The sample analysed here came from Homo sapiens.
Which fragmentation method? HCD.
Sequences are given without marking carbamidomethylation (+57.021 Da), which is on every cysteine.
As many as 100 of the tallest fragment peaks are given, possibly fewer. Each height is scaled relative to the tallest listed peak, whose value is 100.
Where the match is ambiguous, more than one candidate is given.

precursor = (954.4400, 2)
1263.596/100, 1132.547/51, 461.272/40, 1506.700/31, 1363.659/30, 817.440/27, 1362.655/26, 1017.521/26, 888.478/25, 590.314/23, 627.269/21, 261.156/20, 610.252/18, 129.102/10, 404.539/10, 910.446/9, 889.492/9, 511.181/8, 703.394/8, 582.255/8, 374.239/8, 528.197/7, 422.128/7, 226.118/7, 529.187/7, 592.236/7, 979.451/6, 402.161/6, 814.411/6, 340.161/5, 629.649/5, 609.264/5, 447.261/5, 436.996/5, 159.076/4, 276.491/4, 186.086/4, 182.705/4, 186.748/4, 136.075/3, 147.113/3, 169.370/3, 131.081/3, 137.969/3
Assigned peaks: 147.113 [y1] | 261.156 [y2] | 374.239 [y3] | 461.272 [y4] | 590.314 [y5] | 703.394 [y6] | 817.440 [y7] | 888.478 [y8] | 1017.521 [y9] | 1132.547 [y10] | 1263.596 [y11] | 1362.655 [y12] | 1506.700 [y14] | 159.076 [b2] | 402.161 [b4] | 129.102 [y1-H2O] | 529.187 [b6-NH3] | 627.269 [b7-H2O] | 131.081 [a2] | 186.086 [int(AN)] | 1363.659 [y12 isotope]
Peptide matches:
- ASENGSVMDEANLESLNK - very high, 99%
Monoisotopic mass: 1906.8578 Da
Precursor mass error: +4.0 ppm
Explained intensity: 76%
Bond coverage: 14 of 17
Protein match: Solute carrier organic anion transporter family member 1B1 (SLCO1B1, Q9Y6L6)
Location: 658-675
Taxon: Homo sapiens
Precursor neutral mass: 1906.865 Da
Residues whose order the peaks leave open: A1-S2, E3-N4, G5-S6